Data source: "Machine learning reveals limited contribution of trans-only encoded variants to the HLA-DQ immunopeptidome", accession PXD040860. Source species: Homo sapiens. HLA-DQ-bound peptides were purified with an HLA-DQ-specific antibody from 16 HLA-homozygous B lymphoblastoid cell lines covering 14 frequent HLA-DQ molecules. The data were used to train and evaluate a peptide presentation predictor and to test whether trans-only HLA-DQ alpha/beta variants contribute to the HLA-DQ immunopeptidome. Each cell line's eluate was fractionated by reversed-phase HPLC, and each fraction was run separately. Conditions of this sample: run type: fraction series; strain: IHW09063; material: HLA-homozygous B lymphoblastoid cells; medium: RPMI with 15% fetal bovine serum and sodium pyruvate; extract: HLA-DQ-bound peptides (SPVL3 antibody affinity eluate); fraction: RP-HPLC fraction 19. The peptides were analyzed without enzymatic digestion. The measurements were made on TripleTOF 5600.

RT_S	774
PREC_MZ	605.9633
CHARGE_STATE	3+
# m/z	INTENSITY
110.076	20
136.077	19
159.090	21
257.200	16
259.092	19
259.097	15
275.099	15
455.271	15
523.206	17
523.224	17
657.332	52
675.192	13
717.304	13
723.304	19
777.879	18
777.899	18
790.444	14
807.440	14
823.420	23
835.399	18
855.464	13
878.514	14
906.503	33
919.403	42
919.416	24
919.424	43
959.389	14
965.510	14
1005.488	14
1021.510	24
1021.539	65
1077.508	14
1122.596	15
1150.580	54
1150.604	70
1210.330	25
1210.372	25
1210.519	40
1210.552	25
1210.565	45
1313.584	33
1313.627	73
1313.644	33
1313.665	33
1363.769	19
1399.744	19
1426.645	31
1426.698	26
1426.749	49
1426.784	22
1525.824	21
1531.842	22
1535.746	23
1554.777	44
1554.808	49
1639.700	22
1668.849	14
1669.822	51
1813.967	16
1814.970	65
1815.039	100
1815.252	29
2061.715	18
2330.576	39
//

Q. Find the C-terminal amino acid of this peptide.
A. Residue: glutamine (Q).

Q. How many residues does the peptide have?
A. 16 residues.

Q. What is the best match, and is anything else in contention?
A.
1. ANLRHGGTVDEYLQDQ - confident

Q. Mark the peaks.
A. {"136.077": "immonium Y", "455.271": "b4", "657.332": "b12++", "777.879": "b14++", "807.440": "b8", "835.399": "b15++", "906.503": "b9", "1021.510": "b10", "1150.580": "b11", "1313.627": "b12", "1426.698": "b13", "1554.777": "b14", "1669.822": "b15"}